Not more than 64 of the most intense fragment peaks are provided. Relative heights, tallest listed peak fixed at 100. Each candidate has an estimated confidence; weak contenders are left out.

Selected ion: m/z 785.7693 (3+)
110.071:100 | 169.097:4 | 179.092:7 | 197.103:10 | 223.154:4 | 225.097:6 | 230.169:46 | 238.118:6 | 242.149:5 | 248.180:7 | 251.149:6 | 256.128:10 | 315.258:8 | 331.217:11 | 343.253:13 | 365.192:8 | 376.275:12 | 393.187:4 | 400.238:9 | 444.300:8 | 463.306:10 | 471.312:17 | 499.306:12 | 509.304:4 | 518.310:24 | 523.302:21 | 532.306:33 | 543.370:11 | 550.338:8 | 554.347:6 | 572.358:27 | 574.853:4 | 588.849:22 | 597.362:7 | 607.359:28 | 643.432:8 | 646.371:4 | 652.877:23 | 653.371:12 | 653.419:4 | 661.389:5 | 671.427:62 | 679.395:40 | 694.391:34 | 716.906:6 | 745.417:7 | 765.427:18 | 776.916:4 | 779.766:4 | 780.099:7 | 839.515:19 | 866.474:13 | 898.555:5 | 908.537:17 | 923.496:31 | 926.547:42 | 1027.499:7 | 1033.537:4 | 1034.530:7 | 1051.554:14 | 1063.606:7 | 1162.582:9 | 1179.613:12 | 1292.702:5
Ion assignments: 376.275 = y1, 463.306 = y2, 550.338 = y3, 607.359 = y4, 694.391 = y5, 765.427 = y6, 866.474 = y7, 923.496 = y8, 1051.554 = y9, 1179.613 = y10, 1292.702 = y11, 343.253 = b1, 471.312 = b2, 572.358 = b3, 671.427 = b4, 839.515 = b6, 926.547 = b7, 1063.606 = b8, 532.306 = b8++, 588.849 = b9++, 652.877 = b10++, 716.906 = b11++, 745.417 = b12++, 223.154 = y2-H2O++, 1033.537 = y9-H2O, 1034.530 = y9-NH3, 1162.582 = y10-NH3, 554.347 = b3-H2O, 653.419 = b4-H2O, 908.537 = b7-H2O, 523.302 = b8-H2O++, 315.258 = a1, 643.432 = a4, 898.555 = a7, 779.766 = precursor-H2O+++, 780.099 = precursor-NH3+++, 169.097 = internal PA, 197.103 = internal SH-CO, 225.097 = internal SH, 238.118 = internal PAS-H2O, 242.149 = internal LQ, 251.149 = internal HL, 256.128 = internal PAS, 393.187 = internal PASH, 110.071 = imm H, 230.169 = whole tag
Peptide matches:
1. [+229.1629]-IQTVPASHLQQGTASGSSK[+229.1629] 99%
Calculated monoisotopic mass: 2354.2960 Da
Mass error: -4.2 ppm
Backbone bonds with an ion: 17 of 18
Organism: Mus musculus

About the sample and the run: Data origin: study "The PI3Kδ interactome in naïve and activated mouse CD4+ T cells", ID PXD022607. This one is from Mus musculus. Sample conditions: material: CD4+ T cell blasts; extract: streptavidin affinity purification; mixed: p110δ-AviTag vs control pull-down, unstimulated vs TCR-stimulated. The protein sample was treated with trypsin for digestion. Acquired on Q Exactive Plus with HCD.